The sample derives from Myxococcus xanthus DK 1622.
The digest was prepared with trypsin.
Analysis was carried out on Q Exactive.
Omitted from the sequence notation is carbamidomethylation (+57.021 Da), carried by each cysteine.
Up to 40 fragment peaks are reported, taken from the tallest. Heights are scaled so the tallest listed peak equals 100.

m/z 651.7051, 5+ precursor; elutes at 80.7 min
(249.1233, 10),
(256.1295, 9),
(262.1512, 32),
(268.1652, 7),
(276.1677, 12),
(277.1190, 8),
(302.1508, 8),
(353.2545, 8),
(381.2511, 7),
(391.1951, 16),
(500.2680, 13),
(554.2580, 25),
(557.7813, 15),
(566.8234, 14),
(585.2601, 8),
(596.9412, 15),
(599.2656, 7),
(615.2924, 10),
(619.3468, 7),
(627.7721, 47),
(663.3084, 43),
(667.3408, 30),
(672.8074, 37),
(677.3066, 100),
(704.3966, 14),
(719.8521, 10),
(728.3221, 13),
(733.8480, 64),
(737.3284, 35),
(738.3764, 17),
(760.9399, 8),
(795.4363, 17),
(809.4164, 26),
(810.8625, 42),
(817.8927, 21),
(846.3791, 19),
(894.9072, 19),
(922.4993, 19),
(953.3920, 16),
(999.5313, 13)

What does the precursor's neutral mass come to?
3253.489 Da; that is (m/z − 1.00728) times 5.

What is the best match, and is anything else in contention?
SPAYMEHHPFGVIPAFEDDDGFKLYESR (99%)

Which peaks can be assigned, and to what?
b12 2+ = 677.31 | b13 2+ = 733.85 | b11 2+ = 627.77 | y13 2+ = 810.86 | y11 2+ = 672.81 | y12 2+ = 737.33 | y2 = 262.15 | y5 = 667.34 | y4 = 554.26 | b15 2+ = 817.89 | y15 2+ = 894.91 | y14 2+ = 846.38 | y6 = 795.44 | y3 = 391.20 | b8 = 953.39 | y9 2+ = 557.78 | y15 3+ = 596.94 | y12-H2O 2+ = 728.32 | y8 2+ = 500.27 | y8 = 999.53 | y10 2+ = 615.29 | internal FE-CO = 249.12 | b3 = 256.13 | internal FE = 277.12 | internal PFG = 302.15 | internal VIPA = 381.25 | b10 2+ = 599.27

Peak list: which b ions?
b3, b8, b10, b11, b12, b13 and b15.

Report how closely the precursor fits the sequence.
A theoretical m/z of 651.7036 puts the error at +2.3 ppm.

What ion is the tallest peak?
m/z 677.3066 is labelled b12 2+, which refers to the first 12 residues (SPAYMEHHPFGV), charge 2+.